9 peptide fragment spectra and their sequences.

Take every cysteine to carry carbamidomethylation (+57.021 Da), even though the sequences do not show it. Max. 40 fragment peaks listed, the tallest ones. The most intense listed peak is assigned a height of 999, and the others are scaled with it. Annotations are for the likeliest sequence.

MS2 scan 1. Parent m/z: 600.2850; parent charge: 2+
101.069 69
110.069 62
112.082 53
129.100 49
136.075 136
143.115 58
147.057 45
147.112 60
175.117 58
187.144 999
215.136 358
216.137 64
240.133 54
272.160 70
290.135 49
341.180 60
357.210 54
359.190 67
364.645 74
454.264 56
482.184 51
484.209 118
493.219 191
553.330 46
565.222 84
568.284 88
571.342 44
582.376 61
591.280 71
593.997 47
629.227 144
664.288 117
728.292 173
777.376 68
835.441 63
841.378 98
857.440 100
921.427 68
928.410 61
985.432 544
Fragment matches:
| m/z | ion |
|---|---|
| 175.117 | y1 |
| 482.184 | y3 |
| 629.227 | y4 |
| 728.292 | y5 |
| 364.645 | y5++ |
| 841.378 | y6 |
| 928.410 | y7 |
| 985.432 | y8 |
| 493.219 | y8++ |
| 215.136 | b2 |
| 272.160 | b3 |
| 359.190 | b4 |
| 571.342 | b6 |
| 565.222 | y4-CH4SO |
| 664.288 | y5-CH4SO |
| 777.376 | y6-CH4SO |
| 921.427 | y8-CH4SO |
| 484.209 | y8-H2O++ |
| 341.180 | b4-H2O |
| 454.264 | b5-H2O |
| 553.330 | b6-H2O |
| 187.144 | a2 |
| 568.284 | precursor-CH4SO++ |
| 591.280 | precursor-H2O++ |
| 216.137 | b2 isotope |
Ranking:
#1 TLGSIVM[+15.9949]M[+15.9949]CR 99%

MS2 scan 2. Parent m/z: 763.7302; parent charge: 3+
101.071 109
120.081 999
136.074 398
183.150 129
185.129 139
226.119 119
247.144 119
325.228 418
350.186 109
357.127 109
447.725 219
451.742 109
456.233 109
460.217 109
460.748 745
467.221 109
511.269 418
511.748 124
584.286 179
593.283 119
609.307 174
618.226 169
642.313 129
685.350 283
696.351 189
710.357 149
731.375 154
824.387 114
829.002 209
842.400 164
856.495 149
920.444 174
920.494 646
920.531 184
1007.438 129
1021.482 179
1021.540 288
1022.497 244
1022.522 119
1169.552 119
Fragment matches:
| m/z | ion |
|---|---|
| 609.307 | y5 |
| 710.357 | y6 |
| 920.494 | y8 |
| 460.748 | y8++ |
| 1021.540 | y9 |
| 511.269 | y9++ |
| 185.129 | b2 |
| 460.217 | b4 |
| 731.375 | b7 |
| 1022.497 | b9 |
| 1169.552 | b10 |
| 856.495 | y8-CH4SO |
| 451.742 | y8-H2O++ |
| 247.144 | internal FV |
| 101.071 | immonium Q |
| 120.081 | immonium F |
| 136.074 | immonium Y |
Ranking:
#1 ALQM[+15.9949]SLAYQFVTPLTSM[+15.9949]TVR 90%

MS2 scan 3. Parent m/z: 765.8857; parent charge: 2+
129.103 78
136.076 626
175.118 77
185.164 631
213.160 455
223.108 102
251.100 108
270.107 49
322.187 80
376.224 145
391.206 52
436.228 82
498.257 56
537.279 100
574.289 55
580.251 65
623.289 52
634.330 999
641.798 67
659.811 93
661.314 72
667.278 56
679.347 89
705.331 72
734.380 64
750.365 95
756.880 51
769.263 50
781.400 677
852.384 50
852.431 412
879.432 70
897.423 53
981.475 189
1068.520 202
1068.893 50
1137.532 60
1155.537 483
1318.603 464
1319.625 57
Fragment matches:
| m/z | ion |
|---|---|
| 175.118 | y1 |
| 322.187 | y2 |
| 436.228 | y3 |
| 537.279 | y4 |
| 634.330 | y5 |
| 781.400 | y6 |
| 391.206 | y6++ |
| 852.431 | y7 |
| 981.475 | y8 |
| 1068.520 | y9 |
| 1155.537 | y10 |
| 1318.603 | y11 |
| 659.811 | y11++ |
| 213.160 | b2 |
| 376.224 | b3 |
| 750.365 | b7 |
| 897.423 | b8 |
| 1137.532 | y10-H2O |
| 661.314 | b6-H2O |
| 879.432 | b8-H2O |
| 185.164 | a2 |
| 756.880 | precursor-H2O++ |
| 136.076 | immonium Y |
Ranking:
#1 VLYSSEAFPTNFR 99%

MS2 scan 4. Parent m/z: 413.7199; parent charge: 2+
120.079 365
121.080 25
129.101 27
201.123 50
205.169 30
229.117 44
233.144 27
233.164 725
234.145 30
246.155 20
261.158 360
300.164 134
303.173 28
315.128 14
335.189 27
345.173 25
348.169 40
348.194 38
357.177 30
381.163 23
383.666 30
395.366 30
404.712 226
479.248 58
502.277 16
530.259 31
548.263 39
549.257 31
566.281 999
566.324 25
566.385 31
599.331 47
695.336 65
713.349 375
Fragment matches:
| m/z | ion |
|---|---|
| 234.145 | y2 |
| 335.189 | y3 |
| 479.248 | y5 |
| 566.281 | y6 |
| 713.349 | y7 |
| 357.177 | y7++ |
| 261.158 | b2 |
| 348.194 | b3 |
| 548.263 | y6-H2O |
| 549.257 | y6-NH3 |
| 695.336 | y7-H2O |
| 348.169 | y7-H2O++ |
| 233.164 | a2 |
| 404.712 | precursor-H2O++ |
| 120.079 | immonium F |
Ranking:
#1 LFSGSTSK 99%

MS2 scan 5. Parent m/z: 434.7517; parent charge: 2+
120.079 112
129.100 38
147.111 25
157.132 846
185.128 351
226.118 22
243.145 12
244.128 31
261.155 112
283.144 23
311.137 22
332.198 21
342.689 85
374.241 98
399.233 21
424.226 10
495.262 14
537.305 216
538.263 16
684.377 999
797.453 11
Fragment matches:
| m/z | ion |
|---|---|
| 147.111 | y1 |
| 261.155 | y2 |
| 374.241 | y3 |
| 537.305 | y4 |
| 684.377 | y5 |
| 342.689 | y5++ |
| 797.453 | y6 |
| 399.233 | y6++ |
| 185.128 | b2 |
| 332.198 | b3 |
| 495.262 | b4 |
| 243.145 | y2-H2O |
| 244.128 | y2-NH3 |
| 157.132 | a2 |
| 424.226 | internal IFY |
| 120.079 | immonium F |
Ranking:
#1 AIFYINK 99%

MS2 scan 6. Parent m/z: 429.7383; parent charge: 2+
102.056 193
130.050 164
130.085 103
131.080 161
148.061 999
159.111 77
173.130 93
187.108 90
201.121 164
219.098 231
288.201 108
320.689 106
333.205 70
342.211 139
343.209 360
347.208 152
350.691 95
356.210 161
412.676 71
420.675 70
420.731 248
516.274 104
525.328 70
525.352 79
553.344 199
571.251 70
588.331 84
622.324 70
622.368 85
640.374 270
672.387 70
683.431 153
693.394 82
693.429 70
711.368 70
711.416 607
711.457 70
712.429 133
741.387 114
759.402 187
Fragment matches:
| m/z | ion |
|---|---|
| 148.061 | y1 |
| 219.098 | y2 |
| 516.274 | y5 |
| 759.402 | y7 |
| 187.108 | b2 |
| 343.209 | b3 |
| 553.344 | b5 |
| 640.374 | b6 |
| 320.689 | b6++ |
| 711.416 | b7 |
| 356.210 | b7++ |
| 130.050 | y1-H2O |
| 741.387 | y7-H2O |
| 622.368 | b6-H2O |
| 693.394 | b7-H2O |
| 347.208 | b7-H2O++ |
| 159.111 | a2 |
| 525.352 | a5 |
| 420.731 | precursor-H2O++ |
| 102.056 | immonium E |
Ranking:
#1 VSRPLSAE 99%

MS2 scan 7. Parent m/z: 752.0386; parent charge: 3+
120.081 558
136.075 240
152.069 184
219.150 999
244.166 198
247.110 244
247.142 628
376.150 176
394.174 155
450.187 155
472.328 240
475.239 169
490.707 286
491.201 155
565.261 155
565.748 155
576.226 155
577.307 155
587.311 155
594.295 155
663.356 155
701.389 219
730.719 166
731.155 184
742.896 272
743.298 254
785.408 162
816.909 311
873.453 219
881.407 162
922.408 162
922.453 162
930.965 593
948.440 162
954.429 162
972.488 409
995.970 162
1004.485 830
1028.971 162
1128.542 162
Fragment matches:
| m/z | ion |
|---|---|
| 472.328 | y4 |
| 701.389 | y6 |
| 816.909 | y14++ |
| 873.453 | y15++ |
| 930.965 | y16++ |
| 1004.485 | y17++ |
| 247.142 | b2 |
| 394.174 | b3 |
| 922.453 | y16-NH3++ |
| 972.488 | y17-CH4SO++ |
| 995.970 | y17-NH3++ |
| 491.201 | b4-H2O |
| 219.150 | a2 |
| 247.110 | internal VM[+15.9949] |
| 376.150 | internal M[+15.9949]DI |
| 120.081 | immonium F |
Ranking:
#1 FVM[+15.9949]DIQDRGM[+15.9949]TNINDALLR 90%

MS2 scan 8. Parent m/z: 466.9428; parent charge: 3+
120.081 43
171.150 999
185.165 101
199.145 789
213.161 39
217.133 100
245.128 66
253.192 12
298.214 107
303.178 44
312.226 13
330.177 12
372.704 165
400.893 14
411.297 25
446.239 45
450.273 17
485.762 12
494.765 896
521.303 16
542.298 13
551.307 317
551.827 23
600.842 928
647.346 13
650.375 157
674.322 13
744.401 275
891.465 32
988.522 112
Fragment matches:
| m/z | ion |
|---|---|
| 303.178 | y2 |
| 647.346 | y5 |
| 744.401 | y6 |
| 372.704 | y6++ |
| 891.465 | y7 |
| 446.239 | y7++ |
| 988.522 | y8 |
| 494.765 | y8++ |
| 551.307 | y9++ |
| 600.842 | y10++ |
| 650.375 | y11++ |
| 199.145 | b2 |
| 298.214 | b3 |
| 411.297 | b4 |
| 485.762 | y8-H2O++ |
| 171.150 | a2 |
| 185.165 | internal VL-CO |
| 213.161 | internal VL |
| 217.133 | internal PF-CO |
| 245.128 | internal PF |
| 312.226 | internal VVL |
| 120.081 | immonium F |
Ranking:
#1 VVVLPFPSKEQR 99%

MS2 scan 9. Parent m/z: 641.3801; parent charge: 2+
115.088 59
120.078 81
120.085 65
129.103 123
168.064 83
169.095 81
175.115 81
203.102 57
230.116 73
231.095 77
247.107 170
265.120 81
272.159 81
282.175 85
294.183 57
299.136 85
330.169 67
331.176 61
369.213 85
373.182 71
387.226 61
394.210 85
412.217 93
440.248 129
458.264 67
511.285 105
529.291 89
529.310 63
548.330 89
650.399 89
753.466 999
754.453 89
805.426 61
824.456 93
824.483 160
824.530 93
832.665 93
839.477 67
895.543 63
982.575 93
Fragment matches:
| m/z | ion |
|---|---|
| 175.115 | y1 |
| 753.466 | y7 |
| 895.543 | y9 |
| 982.575 | y10 |
| 548.330 | y11++ |
| 387.226 | b4 |
| 458.264 | b5 |
| 529.291 | b6 |
| 169.095 | b2-H2O |
| 369.213 | b4-H2O |
| 440.248 | b5-H2O |
| 511.285 | b6-H2O |
| 230.116 | internal SAA |
Ranking:
#1 VSLSAAPGPLTLR 99%

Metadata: The digest was prepared with trypsin. The technique used to fragment the peptides was HCD.